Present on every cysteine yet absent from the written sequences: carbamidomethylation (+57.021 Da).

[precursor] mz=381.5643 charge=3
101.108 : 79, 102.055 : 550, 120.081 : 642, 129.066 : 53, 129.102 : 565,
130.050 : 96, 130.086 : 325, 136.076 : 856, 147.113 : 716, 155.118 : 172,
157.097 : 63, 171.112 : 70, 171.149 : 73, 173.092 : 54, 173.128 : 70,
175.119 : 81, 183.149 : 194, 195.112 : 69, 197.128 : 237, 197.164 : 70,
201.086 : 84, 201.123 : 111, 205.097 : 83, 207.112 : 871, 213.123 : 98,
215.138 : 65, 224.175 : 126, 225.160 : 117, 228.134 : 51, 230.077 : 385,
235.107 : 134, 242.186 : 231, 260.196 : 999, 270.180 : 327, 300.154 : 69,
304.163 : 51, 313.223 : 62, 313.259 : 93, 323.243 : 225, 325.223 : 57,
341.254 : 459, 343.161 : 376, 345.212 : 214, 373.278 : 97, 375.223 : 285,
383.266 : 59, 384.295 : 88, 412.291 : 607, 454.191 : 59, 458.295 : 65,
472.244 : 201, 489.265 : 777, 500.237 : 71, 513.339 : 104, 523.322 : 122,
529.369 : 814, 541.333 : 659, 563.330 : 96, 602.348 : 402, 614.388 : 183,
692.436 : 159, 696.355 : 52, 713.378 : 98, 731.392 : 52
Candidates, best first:
#1 KLVAELNDIK (almost certain, 99%)
Mods: none
Elemental formula: C51H91N13O16
Monoisotopic mass: 1141.6707 Da
Error: +0.3 ppm
Matched intensity: 58%
Bonds covered: 8 of 9
Organism: Marchantia polymorpha
Neutral mass: 1141.671 Da
Residues whose order the peaks leave open: K1-L2
Peaks accounted for: 101.108 a1 | 102.055 imm(E) | 129.102 y1-H2O | 130.086 y1-NH3 | 147.113 y1 | 171.112 int(VA) | 173.092 int(AE-CO) | 201.086 int(AE) | 224.175 b2-H2O | 225.160 b2-NH3 | 228.134 int(LN) | 230.077 int(ND) | 242.186 b2 | 260.196 y2 | 300.154 int(VAE) | 313.259 a3 | 323.243 b3-H2O | 341.254 b3 | 343.161 int(LND) | 375.223 y3 | 384.295 a4 | 412.291 b4 | 472.244 y4-NH3 | 489.265 y4 | 513.339 a5 | 523.322 b5-H2O | 541.333 b5 | 602.348 y5 | 713.378 y6-H2O | 731.392 y6

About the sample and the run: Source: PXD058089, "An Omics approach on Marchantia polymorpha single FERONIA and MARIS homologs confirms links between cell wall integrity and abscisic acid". Organism of origin: Marchantia polymorpha. Sample details: run type: fraction series; material: thallus with rhizoids; pooled conditions: Tak-1, Tak-2, Mpfer-1, Mpmri-1; extract: strong cation exchange fractionation; fraction: SCX fraction 8. The protease used was trypsin. Acquisition: HCD on Q Exactive Plus.